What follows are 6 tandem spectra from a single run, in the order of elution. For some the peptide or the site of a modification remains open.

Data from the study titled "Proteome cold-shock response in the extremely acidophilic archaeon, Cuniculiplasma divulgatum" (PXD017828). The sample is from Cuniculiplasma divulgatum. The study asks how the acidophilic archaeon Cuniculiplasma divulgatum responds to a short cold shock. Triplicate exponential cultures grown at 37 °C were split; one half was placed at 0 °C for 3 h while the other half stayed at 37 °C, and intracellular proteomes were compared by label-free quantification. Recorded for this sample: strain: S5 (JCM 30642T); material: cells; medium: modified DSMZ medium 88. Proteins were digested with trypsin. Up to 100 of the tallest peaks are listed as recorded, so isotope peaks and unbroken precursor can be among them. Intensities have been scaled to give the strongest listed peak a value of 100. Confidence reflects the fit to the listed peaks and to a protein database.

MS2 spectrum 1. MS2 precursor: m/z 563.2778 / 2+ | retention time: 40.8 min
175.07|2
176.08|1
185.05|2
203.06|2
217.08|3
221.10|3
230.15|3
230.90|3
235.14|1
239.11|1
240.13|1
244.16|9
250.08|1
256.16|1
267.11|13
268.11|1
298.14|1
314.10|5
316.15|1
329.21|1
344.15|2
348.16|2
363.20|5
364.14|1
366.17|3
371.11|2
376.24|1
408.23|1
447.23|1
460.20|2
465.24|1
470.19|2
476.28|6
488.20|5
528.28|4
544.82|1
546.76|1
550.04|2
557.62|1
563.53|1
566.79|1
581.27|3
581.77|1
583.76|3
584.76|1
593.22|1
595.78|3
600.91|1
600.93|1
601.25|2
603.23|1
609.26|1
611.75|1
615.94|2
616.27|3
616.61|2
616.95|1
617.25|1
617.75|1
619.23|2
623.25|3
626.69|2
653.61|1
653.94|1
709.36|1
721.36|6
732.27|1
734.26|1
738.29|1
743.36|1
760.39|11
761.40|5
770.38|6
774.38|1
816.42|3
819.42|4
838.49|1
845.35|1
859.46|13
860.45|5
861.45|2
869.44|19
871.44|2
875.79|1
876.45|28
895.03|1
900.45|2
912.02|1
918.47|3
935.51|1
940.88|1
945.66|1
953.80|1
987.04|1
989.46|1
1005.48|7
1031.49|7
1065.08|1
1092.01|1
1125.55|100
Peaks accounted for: none made
ID: unknown

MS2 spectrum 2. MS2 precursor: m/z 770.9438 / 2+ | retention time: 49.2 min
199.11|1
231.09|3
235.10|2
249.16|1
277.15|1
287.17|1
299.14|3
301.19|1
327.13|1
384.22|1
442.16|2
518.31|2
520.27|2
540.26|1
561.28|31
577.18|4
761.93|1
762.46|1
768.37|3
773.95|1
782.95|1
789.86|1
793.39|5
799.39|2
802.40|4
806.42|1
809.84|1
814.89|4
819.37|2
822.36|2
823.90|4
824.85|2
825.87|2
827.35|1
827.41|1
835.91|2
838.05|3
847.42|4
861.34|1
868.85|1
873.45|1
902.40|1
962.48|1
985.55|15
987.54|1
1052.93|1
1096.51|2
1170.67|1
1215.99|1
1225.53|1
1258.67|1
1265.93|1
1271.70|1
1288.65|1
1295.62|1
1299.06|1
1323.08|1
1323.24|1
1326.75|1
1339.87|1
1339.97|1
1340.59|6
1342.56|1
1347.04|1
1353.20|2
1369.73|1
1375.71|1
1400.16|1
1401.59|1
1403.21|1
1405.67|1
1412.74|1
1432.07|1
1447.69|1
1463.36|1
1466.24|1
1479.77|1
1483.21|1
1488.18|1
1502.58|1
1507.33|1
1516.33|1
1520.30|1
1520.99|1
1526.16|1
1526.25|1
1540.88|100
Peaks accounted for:
561.28,y6
761.93,precursor-H2O^2
985.55,y10
1170.67,y12
1271.70,y13
1540.88,precursor
ID: GVITGKPLTLGGSQGR (confidence 40%) or anything else (confidence 60%)

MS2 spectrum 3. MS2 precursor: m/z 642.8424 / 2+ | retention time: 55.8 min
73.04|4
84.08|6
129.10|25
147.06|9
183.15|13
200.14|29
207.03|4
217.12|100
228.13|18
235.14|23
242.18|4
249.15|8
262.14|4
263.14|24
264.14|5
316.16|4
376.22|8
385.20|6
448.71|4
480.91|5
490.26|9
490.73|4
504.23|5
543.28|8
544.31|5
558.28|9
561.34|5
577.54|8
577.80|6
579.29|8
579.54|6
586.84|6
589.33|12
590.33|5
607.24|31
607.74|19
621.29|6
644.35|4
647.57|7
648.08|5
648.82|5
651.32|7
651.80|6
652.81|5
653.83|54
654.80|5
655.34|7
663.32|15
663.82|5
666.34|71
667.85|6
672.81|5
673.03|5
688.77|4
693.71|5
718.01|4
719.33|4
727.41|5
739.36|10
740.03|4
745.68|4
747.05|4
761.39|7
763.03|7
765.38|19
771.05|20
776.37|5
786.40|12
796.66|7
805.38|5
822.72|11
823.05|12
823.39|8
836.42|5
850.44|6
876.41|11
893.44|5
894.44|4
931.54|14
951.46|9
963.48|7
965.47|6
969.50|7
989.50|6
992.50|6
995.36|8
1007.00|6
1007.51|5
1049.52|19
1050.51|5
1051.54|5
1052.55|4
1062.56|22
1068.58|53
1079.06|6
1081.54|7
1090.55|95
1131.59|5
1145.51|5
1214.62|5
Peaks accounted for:
200.14,a2
217.12,y2
228.13,b2
543.28,b5
558.28,y5
727.41,b7
969.50,b9
1051.54,b10-NH3
1052.55,b10-NH3 isotope
1068.58,b10
ID: NISVEAINQVPT (confidence 25%) or anything else (confidence 75%)

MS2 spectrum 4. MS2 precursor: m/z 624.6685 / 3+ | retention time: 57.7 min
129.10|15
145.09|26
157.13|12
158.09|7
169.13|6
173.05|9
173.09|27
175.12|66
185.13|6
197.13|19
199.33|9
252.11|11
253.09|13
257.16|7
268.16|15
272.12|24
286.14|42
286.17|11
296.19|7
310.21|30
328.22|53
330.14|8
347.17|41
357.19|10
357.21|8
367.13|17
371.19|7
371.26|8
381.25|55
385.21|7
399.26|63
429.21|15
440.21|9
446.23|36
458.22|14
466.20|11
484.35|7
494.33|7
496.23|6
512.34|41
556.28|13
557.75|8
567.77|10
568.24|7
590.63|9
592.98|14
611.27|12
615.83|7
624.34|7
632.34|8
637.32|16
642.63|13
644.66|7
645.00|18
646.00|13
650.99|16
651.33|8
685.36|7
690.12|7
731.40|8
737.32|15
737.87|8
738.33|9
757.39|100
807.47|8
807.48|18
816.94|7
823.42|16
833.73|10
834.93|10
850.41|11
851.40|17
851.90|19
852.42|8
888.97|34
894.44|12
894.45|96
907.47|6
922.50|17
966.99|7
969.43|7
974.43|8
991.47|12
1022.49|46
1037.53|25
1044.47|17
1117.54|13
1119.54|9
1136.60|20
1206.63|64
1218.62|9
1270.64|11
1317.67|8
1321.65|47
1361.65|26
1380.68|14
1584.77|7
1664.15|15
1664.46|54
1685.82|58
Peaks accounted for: none made
ID: unidentified

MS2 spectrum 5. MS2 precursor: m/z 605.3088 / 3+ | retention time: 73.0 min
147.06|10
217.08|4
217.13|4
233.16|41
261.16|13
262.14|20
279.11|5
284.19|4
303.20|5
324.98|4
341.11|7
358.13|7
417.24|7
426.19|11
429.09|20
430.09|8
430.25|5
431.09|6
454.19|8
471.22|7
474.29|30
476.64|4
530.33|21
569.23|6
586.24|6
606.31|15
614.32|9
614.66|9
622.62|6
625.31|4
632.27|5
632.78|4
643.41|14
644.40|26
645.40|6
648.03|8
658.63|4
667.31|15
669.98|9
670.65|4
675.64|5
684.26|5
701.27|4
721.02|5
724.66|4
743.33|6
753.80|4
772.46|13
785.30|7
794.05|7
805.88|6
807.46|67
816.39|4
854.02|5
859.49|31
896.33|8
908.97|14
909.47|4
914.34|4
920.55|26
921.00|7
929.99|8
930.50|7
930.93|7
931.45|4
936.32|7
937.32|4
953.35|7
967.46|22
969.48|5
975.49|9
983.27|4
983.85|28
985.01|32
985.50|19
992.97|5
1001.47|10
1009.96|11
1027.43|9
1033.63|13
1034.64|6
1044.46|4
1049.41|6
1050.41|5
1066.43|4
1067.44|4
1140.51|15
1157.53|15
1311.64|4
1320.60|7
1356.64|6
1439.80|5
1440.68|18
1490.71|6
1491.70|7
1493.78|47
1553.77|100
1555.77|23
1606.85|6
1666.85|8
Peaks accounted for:
233.16,a2
261.16,b2
303.20,y3
417.24,y4
430.25,y8^2
530.33,y5
643.41,y6
772.46,y7
859.49,y8
1311.64,y12
1440.68,y13
1553.77,y14
1666.85,y15
ID: FIIEDESVSEILNGVK plus a sodium ion in place of a proton (+21.982 Da), site not determined (confidence 90%)

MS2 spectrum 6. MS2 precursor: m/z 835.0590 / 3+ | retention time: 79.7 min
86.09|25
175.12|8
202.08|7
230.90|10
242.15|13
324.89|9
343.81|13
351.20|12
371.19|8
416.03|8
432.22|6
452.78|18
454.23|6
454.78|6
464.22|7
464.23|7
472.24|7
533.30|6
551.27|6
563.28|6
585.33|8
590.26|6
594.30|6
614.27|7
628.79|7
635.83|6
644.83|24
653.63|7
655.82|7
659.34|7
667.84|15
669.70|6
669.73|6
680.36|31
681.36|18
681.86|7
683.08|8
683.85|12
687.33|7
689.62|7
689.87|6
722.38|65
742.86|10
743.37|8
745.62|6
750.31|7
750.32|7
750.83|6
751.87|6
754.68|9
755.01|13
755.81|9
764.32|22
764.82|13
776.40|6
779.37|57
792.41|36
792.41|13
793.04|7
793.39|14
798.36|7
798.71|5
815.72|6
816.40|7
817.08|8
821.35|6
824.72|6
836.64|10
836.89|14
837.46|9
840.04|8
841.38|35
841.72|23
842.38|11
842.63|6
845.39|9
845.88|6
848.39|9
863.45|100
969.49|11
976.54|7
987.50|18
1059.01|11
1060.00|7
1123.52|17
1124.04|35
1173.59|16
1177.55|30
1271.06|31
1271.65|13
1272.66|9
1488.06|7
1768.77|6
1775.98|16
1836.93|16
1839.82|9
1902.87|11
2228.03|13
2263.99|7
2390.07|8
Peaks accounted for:
242.15,b2
371.19,b3
432.22,y8^2
454.23,b4-H2O
464.23,y3
472.24,b4
551.27,y4
585.33,b5
635.83,y12-H2O^2
644.83,y12^2
754.68,y20^3
755.01,y20^3 isotope
792.41,y7
821.35,b7-H2O
863.45,y8
976.54,y9
1173.59,y11-H2O
1271.65,y12-NH3
1272.66,y12-NH3 isotope
1768.77,b16
1839.82,b17
2390.07,y21
ID: IQETLTDDNFPNTIAGAISWMK plus a potassium ion in place of a proton (+37.956 Da), site not determined (confidence 90%)